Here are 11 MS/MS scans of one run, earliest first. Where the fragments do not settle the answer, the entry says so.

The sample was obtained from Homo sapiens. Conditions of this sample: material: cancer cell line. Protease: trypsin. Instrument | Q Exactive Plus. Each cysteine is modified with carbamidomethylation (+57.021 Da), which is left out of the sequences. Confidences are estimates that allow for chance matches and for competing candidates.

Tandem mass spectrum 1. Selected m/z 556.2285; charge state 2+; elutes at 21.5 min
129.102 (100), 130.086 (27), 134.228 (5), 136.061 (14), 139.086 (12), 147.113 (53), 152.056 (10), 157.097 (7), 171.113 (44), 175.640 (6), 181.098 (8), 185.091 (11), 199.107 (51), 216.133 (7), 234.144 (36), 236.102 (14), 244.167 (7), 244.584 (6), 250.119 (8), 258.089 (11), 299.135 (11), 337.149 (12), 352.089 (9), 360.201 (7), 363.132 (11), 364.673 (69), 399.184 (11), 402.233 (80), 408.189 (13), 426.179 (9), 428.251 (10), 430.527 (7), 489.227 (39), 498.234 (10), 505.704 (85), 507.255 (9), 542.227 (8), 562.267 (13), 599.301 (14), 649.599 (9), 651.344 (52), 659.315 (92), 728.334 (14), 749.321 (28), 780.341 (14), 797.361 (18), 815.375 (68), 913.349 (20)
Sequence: TPSS[+79.9663]PCPASK
Reliability: 98%
Modified residues: phosphorylation on S4
Explained intensity: 71%
Order not fixed by the main ion series: S3-S4, P7-A8
Peak annotations: y1-H2O at 129.102; y1-NH3 at 130.086; y1 at 147.113; internal PS-CO at 157.097; a2 at 171.113; b2-H2O at 181.098; internal PS at 185.091; b2 at 199.107; y2-H2O at 216.133; y2 at 234.144; internal PC at 258.089; internal PSS[+79.9663] at 352.089; y7-H3PO4++ at 364.673; y4 at 402.233; y8-H3PO4++ at 408.189; internal PCPA at 426.179; y9++ at 505.704; y5 at 562.267; y6 at 659.315; y7-H3PO4 at 728.334; b8-H3PO4 at 780.341; y8-H3PO4 at 815.375; y8 at 913.349

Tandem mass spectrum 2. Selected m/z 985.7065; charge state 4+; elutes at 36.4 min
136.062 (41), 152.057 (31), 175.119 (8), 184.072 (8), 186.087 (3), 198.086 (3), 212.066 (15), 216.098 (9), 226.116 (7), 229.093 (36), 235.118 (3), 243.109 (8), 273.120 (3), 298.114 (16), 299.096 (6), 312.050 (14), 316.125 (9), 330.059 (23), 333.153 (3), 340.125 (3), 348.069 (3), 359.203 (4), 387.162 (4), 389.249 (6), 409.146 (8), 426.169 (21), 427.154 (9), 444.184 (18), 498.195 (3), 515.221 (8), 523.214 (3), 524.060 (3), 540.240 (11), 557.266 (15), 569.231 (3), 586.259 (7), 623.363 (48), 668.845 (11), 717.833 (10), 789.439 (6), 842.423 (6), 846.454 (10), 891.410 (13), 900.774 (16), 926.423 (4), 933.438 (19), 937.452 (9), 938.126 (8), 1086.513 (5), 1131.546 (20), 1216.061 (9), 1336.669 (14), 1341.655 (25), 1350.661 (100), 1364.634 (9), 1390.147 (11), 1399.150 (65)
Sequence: NNSQIASGQNQPQAAAGSHQLSMGQPHNAAGPS[+79.9663]PHTLR
Reliability: 90%
Modified residues: phosphorylation on S33
Explained intensity: 59%
Order not fixed by the main ion series: A6-Q11, P12-A15, A16-Q25, P26-N28, A29-S33, P34-H35, T36-L37
Peak annotations: y1 at 175.119; internal GQ at 186.087; internal SQ-H2O at 198.086; b2-NH3 at 212.066; internal SQ at 216.098; internal QP at 226.116; b2 at 229.093; internal PH at 235.118; internal QN at 243.109; internal SGQ at 273.120; b3-H2O at 298.114; b3-NH3 at 299.096; b3 at 316.125; internal SGQN at 387.162; y3 at 389.249; b4-H2O at 426.169; b4-NH3 at 427.154; b4 at 444.184; b5-NH3 at 540.240; b5 at 557.266; y5 at 623.363; y13-H3PO4++ at 668.845; y13++ at 717.833; y7-H3PO4 at 789.439; y8-H3PO4 at 846.454; y8-H2O at 926.423; y27+++ at 933.438; y10 at 1086.513; y22-H3PO4++ at 1131.546; y23++ at 1216.061; y13-H3PO4 at 1336.669; y27-H3PO4++ at 1350.661

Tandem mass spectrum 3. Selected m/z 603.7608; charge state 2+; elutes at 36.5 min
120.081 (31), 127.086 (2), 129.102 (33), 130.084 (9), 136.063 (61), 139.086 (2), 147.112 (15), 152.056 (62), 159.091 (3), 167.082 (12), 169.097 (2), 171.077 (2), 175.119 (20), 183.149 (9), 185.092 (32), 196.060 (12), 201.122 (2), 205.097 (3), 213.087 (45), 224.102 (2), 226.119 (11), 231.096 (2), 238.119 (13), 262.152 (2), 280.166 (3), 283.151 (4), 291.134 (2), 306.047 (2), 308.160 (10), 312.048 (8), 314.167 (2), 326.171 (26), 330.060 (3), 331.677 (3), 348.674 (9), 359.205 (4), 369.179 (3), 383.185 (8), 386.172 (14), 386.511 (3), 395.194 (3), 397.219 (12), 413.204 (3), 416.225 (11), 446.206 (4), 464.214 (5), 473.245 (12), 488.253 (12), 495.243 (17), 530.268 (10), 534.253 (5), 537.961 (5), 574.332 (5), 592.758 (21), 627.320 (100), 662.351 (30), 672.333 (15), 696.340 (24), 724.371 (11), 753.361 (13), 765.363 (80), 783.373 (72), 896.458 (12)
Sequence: DPLSS[+79.9663]PGGPGSR
Reliability: 99%
Modified residues: phosphorylation on S5
Explained intensity: 41%
Order not fixed by the main ion series: D1-P2, P9-G10
Peak annotations: y1 at 175.119; a2 at 185.092; internal LS at 201.122; b2 at 213.087; y2 at 262.152; b3-H2O at 308.160; y7++ at 314.167; b3 at 326.171; y8-H3PO4++ at 348.674; b4-H2O at 395.194; b4 at 413.204; y4 at 416.225; y5 at 473.245; y6 at 530.268; y7 at 627.320; y8-H3PO4 at 696.340; y9-H3PO4 at 783.373; y10-H3PO4 at 896.458

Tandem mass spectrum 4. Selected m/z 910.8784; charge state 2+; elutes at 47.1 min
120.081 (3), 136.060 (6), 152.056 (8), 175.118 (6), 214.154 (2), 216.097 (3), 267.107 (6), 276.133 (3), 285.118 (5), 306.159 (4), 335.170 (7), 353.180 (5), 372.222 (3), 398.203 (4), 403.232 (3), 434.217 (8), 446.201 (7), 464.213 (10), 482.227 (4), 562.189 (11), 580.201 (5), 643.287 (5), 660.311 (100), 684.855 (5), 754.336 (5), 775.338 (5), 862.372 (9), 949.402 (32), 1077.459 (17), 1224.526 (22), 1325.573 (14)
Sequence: QSS[+79.9663]LTFQSSDPEQMR
Reliability: 95%
Modified residues: phosphorylation on S3
Explained intensity: 78%
Order not fixed by the main ion series: Q1-S2, S3-L4, P11-E12
Peak annotations: imm(F) at 120.081; y1 at 175.118; b2 at 216.097; internal FQ at 276.133; b3-H3PO4 at 285.118; y2 at 306.159; b4-H3PO4 at 398.203; y3 at 434.217; internal TFQS at 464.213; b5-NH3 at 580.201; y5-NH3 at 643.287; y5 at 660.311; y6 at 775.338; y7 at 862.372; y8 at 949.402; y9 at 1077.459; y10 at 1224.526; y11 at 1325.573

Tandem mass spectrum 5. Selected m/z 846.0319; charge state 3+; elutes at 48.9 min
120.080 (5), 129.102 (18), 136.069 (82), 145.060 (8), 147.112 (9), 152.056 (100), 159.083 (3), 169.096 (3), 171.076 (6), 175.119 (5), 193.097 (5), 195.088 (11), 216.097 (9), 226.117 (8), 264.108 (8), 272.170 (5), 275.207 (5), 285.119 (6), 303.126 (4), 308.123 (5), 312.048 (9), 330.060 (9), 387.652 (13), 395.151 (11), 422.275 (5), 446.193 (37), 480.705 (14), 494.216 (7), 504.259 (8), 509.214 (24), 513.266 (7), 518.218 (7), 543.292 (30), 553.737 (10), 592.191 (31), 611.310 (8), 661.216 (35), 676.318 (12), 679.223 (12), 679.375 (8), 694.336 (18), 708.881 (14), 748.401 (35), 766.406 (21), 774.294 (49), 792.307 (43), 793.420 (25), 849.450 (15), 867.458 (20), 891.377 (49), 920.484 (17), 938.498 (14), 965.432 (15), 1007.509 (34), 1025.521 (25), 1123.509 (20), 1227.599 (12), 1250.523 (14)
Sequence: HGS[+79.9663]MVSLVSGASGYSATSTSS[+79.9663]FKK
Reliability: 40%
Other candidates: HGS[+79.9663]MVSLVSGASGYSATSTS[+79.9663]SFKK [35%]; HGS[+79.9663]MVSLVSGASGYSATST[+79.9663]SSFKK [20%]
The site of the modification is ambiguous.
Peak annotations (best match): imm(F) at 120.080; y1-H2O at 129.102; internal SG at 145.060; y1 at 147.112; b2 at 195.088; internal SGA at 216.097; b3-H3PO4 at 264.108; y2 at 275.207; internal SGAS at 303.126; internal SGY at 308.123; b7-H2O++ at 387.652; b4-H3PO4 at 395.151; y3 at 422.275; b8++ at 446.193; b9-H2O++ at 480.705; b5-H3PO4 at 494.216; b10-H2O++ at 509.214; y10-H3PO4++ at 513.266; b10++ at 518.218; b11++ at 553.737; b5 at 592.191; b6-H2O at 661.216; b6 at 679.223; y6-H3PO4 at 679.375; b7-H3PO4 at 694.336; y7-H3PO4 at 766.406; b7-H2O at 774.294; b7 at 792.307; y8-H3PO4 at 867.458; b8 at 891.377; y9-H3PO4 at 938.498; y8 at 965.432; y10-H3PO4 at 1025.521; y10 at 1123.509; b13 at 1250.523

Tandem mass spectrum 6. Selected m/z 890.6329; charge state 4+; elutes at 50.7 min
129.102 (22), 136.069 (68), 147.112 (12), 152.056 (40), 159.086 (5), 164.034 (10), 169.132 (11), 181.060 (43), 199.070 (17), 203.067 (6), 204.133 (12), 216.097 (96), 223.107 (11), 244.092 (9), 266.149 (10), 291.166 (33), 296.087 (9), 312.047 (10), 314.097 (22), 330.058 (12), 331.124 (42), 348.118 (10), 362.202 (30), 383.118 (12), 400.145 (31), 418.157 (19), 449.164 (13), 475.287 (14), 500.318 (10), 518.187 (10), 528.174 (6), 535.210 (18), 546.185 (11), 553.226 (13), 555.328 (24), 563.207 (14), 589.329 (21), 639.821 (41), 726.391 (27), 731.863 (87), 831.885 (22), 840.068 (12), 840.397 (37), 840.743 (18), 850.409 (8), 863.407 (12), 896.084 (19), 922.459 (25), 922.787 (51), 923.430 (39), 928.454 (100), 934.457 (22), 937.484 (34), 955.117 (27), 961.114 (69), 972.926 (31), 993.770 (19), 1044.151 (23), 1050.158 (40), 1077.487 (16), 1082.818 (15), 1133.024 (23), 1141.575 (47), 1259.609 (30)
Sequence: SQDSYPVS[+79.9663]PRPFSSPSMS[+79.9663]PSHGMNIHNLASGK
Reliability: 70%
Other candidates: SQDSYPVSPRPFSS[+79.9663]PSMS[+79.9663]PSHGMNIHNLASGK [10%]; SQDSYPVS[+79.9663]PRPFSSPS[+79.9663]MSPSHGMNIHNLASGK [5%]
The site of the modification is ambiguous.
Peak annotations (best match): y1-H2O at 129.102; y1 at 147.112; b2-NH3 at 199.070; internal DS at 203.067; y2 at 204.133; b2 at 216.097; internal QD at 244.092; y3 at 291.166; b3-NH3 at 314.097; b3 at 331.124; y4 at 362.202; b4-H2O at 400.145; b4 at 418.157; y5 at 475.287; b5-H2O at 563.207; y6 at 589.329; y12++ at 639.821; y7 at 726.391; y14++ at 731.863; y18++ at 972.926; y27+++ at 993.770; y22-H3PO4++ at 1133.024; y11 at 1141.575; y24-H3PO4++ at 1259.609

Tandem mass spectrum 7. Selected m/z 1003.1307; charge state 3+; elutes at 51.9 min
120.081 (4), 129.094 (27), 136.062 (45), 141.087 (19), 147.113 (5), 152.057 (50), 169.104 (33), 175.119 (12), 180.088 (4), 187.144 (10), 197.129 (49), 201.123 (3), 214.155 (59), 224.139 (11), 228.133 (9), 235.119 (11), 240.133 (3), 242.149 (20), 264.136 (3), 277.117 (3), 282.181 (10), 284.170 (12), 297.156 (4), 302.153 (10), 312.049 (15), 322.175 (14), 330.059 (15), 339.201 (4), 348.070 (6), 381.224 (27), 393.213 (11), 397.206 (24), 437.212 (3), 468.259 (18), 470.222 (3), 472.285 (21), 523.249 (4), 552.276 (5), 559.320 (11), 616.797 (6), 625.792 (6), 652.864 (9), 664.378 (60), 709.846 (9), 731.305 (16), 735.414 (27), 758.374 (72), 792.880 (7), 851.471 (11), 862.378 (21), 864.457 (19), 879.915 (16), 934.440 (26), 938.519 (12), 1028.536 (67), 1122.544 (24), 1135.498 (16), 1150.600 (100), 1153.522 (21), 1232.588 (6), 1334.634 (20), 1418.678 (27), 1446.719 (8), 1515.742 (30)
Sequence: QLPALDGSLM[+15.9949]GPES[+79.9663]PPAQEEEAPVSPHK
Reliability: 99%
Modified residues: oxidation on M10 and phosphorylation on S14
Explained intensity: 50%
Order not fixed by the main ion series: Q1-L2, A4-S14, P16-Q18, P23-V24
Peak annotations: y1 at 147.113; internal PV at 197.129; internal SL at 201.123; a2 at 214.155; b2-H2O at 224.139; internal PH at 235.119; b2 at 242.149; internal LPA at 282.181; y2 at 284.170; internal PAQ at 297.156; b3-NH3 at 322.175; b3 at 339.201; y3 at 381.224; b4-NH3 at 393.213; internal PALD at 397.206; y4 at 468.259; internal PPAQE at 523.249; y11-H2O++ at 616.797; y6 at 664.378; y13++ at 709.846; y7 at 735.414; y14++ at 758.374; y15-H3PO4++ at 792.880; y8 at 864.457; y18-H3PO4++ at 934.440; y10 at 1122.544; y11-H2O at 1232.588; y26-H3PO4++ at 1334.634; y13 at 1418.678; y14 at 1515.742

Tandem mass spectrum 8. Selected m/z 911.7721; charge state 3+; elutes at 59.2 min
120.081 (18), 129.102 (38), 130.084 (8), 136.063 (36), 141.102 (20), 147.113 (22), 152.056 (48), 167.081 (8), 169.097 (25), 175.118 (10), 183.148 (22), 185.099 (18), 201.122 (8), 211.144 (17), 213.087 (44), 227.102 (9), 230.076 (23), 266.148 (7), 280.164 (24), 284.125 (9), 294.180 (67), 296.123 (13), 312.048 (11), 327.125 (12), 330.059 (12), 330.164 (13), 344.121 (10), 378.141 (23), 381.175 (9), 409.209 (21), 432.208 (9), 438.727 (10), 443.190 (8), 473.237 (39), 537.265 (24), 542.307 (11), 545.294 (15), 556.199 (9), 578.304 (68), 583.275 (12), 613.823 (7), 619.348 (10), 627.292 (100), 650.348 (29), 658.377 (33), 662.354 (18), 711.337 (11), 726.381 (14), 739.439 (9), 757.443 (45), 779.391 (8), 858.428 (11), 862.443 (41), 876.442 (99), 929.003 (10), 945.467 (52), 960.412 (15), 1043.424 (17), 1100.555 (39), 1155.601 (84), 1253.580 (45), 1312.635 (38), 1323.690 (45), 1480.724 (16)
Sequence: SKTDLLVNDNPDPAPLS[+79.9663]PELQDFK
Reliability: 99%
Modified residues: phosphorylation on S17
Explained intensity: 80%
Order not fixed by the main ion series: S1-D4, N8-N10, P11-D12, P13-A14, P15-S17
Peak annotations: imm(F) at 120.081; y1-H2O at 129.102; y1-NH3 at 130.084; internal PA-CO at 141.102; y1 at 147.113; internal PA at 169.097; internal PL-CO at 183.148; internal PL at 211.144; internal PD at 213.087; internal PE at 227.102; internal ND at 230.076; internal PAP at 266.148; internal DPA at 284.125; y2 at 294.180; internal TDL at 330.164; internal NDN at 344.121; internal PLS[+79.9663] at 378.141; internal PDPA at 381.175; y3 at 409.209; b4 at 432.208; y7++ at 438.727; internal VNDN at 443.190; y8-H3PO4++ at 473.237; y4 at 537.265; b5 at 545.294; y10-H3PO4++ at 578.304; internal PELQD at 583.275; y11-H3PO4++ at 613.823; y10++ at 627.292; y5 at 650.348; b6 at 658.377; y12-H3PO4++ at 662.354; y12++ at 711.337; b7-H2O at 739.439; b7 at 757.443; y6 at 779.391; y7-H2O at 858.428; y7 at 876.442; y8-H3PO4 at 945.467; b10 at 1100.555; y10-H3PO4 at 1155.601; y10 at 1253.580; b12 at 1312.635; y12-H3PO4 at 1323.690; b14 at 1480.724

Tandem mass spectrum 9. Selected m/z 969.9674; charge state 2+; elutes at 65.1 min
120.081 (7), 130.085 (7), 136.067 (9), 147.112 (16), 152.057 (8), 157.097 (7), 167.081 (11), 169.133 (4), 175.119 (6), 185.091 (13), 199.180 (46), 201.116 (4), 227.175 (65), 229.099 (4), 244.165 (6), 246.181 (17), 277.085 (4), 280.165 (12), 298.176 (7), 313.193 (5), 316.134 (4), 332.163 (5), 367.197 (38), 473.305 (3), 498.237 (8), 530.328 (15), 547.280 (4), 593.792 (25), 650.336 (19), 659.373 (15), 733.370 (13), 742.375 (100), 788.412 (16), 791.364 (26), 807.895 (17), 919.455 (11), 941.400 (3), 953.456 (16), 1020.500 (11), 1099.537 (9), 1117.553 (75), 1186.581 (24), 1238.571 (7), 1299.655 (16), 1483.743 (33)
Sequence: ILMPSLS[+79.9663]PTMEEGNIVK
Reliability: 99%
Modified residues: phosphorylation on S7
Explained intensity: 79%
Order not fixed by the main ion series: P4-S7, P8-T9, N14-I15
Peak annotations: y1-NH3 at 130.085; y1 at 147.112; internal PS-CO at 157.097; internal PS-H2O at 167.081; internal PS at 185.091; a2 at 199.180; b2 at 227.175; internal MP at 229.099; y2 at 246.181; internal PSL-H2O at 280.165; internal PSL at 298.176; internal MPS at 316.134; y4 at 473.305; y5 at 530.328; y11-H3PO4++ at 593.792; y12-H3PO4++ at 650.336; y6 at 659.373; y14-H3PO4++ at 742.375; y7 at 788.412; y14++ at 791.364; y15-H3PO4++ at 807.895; y8 at 919.455; y10-H2O at 1099.537; y10 at 1117.553; y11-H3PO4 at 1186.581; y12-H3PO4 at 1299.655; y14-H3PO4 at 1483.743

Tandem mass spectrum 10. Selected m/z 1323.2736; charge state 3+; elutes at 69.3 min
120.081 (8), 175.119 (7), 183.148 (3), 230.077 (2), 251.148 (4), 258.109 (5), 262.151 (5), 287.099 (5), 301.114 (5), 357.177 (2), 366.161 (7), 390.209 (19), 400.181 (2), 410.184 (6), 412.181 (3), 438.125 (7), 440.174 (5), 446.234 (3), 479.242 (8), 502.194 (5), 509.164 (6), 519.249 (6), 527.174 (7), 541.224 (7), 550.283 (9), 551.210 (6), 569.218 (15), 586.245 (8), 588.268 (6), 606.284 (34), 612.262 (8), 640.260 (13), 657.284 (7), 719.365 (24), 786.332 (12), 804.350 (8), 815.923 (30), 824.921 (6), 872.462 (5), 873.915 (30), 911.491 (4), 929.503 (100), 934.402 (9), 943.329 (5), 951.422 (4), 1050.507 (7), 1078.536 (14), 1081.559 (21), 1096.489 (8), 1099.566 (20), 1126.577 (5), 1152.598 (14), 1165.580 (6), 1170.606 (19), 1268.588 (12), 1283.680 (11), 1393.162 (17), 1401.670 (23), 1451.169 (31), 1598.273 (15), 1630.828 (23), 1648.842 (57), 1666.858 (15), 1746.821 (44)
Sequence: LGDNGEAFFVQETDNDQEVIPMHLATS[+79.9663]PILSEGASR
Reliability: 98%
Modified residues: phosphorylation on S27
Explained intensity: 65%
Order not fixed by the main ion series: L1-N4, G5-E6, V10-I20, P21-L24, A25-S27, P28-I29, G33-A34
Peak annotations: imm(F) at 120.081; y1 at 175.119; internal DN at 230.077; internal HL at 251.148; internal QE at 258.109; y2 at 262.151; internal GDN at 287.099; internal NGE at 301.114; internal VQE at 357.177; internal PMH at 366.161; y4 at 390.209; b4 at 400.181; b5-NH3 at 440.174; internal IPMH at 479.242; y5 at 519.249; internal PMHLA at 550.283; b6-NH3 at 569.218; b6 at 586.245; y6-H2O at 588.268; y6 at 606.284; b7-NH3 at 640.260; b7 at 657.284; y7 at 719.365; b8-H2O at 786.332; b8 at 804.350; y16-H3PO4++ at 824.921; y16++ at 873.915; y9-H2O at 911.491; y9 at 929.503; b9-NH3 at 934.402; b9 at 951.422; y11-H3PO4 at 1099.566; y12-H3PO4 at 1170.606; y12 at 1268.588; y13-H3PO4 at 1283.680; y16-H3PO4 at 1648.842; y16 at 1746.821

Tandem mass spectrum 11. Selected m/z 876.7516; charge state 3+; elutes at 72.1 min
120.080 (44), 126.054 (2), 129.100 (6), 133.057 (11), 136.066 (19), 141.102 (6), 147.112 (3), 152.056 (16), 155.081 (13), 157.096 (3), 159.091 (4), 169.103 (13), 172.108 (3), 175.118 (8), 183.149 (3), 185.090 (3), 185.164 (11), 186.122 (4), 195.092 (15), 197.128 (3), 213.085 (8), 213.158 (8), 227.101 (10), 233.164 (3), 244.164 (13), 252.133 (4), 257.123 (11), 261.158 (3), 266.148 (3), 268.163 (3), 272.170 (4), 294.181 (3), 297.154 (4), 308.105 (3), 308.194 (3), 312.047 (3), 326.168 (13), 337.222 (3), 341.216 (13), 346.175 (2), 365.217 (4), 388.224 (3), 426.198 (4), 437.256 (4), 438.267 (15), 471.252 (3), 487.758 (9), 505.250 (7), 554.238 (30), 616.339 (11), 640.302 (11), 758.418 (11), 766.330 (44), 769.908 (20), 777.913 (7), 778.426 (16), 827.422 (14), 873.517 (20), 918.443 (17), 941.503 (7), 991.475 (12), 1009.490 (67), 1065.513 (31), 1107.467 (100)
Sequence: VLQQFAACFLETLPAQEEQT[+79.9663]PK
Reliability: 90%
Modified residues: phosphorylation on T20
Explained intensity: 51%
Order not fixed by the main ion series: V1-L2, Q4-F5, L10-L13, P14-T20
Peak annotations: imm(F) at 120.080; y1-H2O at 129.100; y1 at 147.112; a2 at 185.164; b2 at 213.158; internal FL-CO at 233.164; y2 at 244.164; internal QQ at 257.123; internal FL at 261.158; internal PAQ at 297.154; internal CF at 308.105; b3 at 341.216; internal PAQE at 426.198; y9-H3PO4++ at 505.250; y9++ at 554.238; b5 at 616.339; b7 at 758.418; b8 at 918.443; y9-H3PO4 at 1009.490; b9 at 1065.513; y9 at 1107.467